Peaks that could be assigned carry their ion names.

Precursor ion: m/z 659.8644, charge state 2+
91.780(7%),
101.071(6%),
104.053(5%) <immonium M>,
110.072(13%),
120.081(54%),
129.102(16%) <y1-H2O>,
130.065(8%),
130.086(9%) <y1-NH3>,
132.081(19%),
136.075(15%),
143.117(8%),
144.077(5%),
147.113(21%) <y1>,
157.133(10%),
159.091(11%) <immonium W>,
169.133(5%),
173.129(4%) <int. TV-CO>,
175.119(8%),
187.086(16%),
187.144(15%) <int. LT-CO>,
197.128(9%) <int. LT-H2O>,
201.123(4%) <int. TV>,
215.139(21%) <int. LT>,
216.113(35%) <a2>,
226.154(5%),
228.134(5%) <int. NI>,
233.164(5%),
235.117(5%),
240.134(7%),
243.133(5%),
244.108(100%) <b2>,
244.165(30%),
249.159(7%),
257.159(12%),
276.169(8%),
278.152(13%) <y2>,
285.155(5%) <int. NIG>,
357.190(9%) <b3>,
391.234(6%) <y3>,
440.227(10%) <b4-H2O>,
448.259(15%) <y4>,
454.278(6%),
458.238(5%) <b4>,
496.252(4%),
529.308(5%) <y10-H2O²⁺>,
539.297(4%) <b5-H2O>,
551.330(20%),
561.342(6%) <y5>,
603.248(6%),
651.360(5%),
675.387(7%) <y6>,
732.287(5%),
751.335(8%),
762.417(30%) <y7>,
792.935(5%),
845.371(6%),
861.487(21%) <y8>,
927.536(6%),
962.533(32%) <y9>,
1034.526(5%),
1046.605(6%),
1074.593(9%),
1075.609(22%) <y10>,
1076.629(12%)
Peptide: GWLTVSNIGIMK
Estimated probability: 99%
Could also be: -
Chemical formula: C60H99N15O16S; Precursor error: +2.1 ppm; Matched intensity: 55%; Protein match: Dynamin-3 (Dnm3, Q8BZ98); Taxon: Mus musculus; Neutral mass: 1317.714 Da; Residues the ladder does not order: G1-W2

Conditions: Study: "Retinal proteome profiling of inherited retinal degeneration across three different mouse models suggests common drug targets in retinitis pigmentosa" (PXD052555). Taxonomy: Mus musculus. Retinal proteomes of inherited retinal degeneration mouse models were compared with age- and sex-matched wild-type mice to find shared disease pathways and possible drug targets in retinitis pigmentosa. This set holds the rd10 cohort reared in darkness to postnatal day 28, then moved to cyclic light and sampled at postnatal day 38, with 6 rd10 and 6 wild-type retinas analysed by data-dependent acquisition. Frozen retinas ground in liquid nitrogen, lysed in SDC buffer, reduced with TCEP, alkylated with chloroacetamide, digested with Lys-C and trypsin, desalted on C18; label-free DDA LC-MS/MS on Q Exactive, MaxQuant/MaxLFQ quantification. Proteins were proteolysed with trypsin. Fragmentation was carried out by HCD, with Q Exactive as the instrument.